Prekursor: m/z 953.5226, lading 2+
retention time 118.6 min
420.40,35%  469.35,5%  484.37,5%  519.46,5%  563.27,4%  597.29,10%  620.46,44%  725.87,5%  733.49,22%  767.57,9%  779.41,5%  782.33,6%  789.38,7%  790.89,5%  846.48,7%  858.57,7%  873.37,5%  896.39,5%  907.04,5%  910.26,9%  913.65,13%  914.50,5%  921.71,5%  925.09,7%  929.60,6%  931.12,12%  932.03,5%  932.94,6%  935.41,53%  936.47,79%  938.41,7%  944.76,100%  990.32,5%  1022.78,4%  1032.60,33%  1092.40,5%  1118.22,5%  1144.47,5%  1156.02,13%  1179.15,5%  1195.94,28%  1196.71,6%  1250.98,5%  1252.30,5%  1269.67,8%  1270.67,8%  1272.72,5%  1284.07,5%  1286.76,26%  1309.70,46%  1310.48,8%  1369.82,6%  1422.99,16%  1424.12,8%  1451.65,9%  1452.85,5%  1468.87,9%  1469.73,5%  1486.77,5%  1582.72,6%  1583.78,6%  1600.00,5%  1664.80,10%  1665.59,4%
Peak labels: 420.40: y3, 484.37: b4, 519.46: y4, 597.29: b5, 620.46: y5, 733.49: y6, 767.57: y13-H2O++, 944.76: precursor-H2O++, 1032.60: y9, 1195.94: y10, 1269.67: b11-NH3, 1270.67: b11-NH3 isotope, 1286.76: b11, 1309.70: y11, 1369.82: b12-H2O, 1422.99: y12, 1424.12: y12 isotope, 1468.87: b13-H2O, 1486.77: b13, 1600.00: b14, 1664.80: y14
Possible identities:
1) QILEINYADILTVLC[Carbamidomethyl]K: 0.99
Calculated mass: 1905.0281 Da; Mass error: +1.3 ppm; Backbone bonds with an ion: 10 of 15; Measured neutral mass: 1905.031 Da

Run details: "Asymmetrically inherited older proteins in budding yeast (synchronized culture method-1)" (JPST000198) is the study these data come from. Derived from Saccharomyces cerevisiae. Conditions of this sample: material: mother cells; treatment: alpha-factor synchronization; time: one cell cycle after G1 release; fraction: fraction 4. Enzyme: trypsin. For these measurements the instrument was LTQ Orbitrap. Fragment tolerance: 0.5 m/z.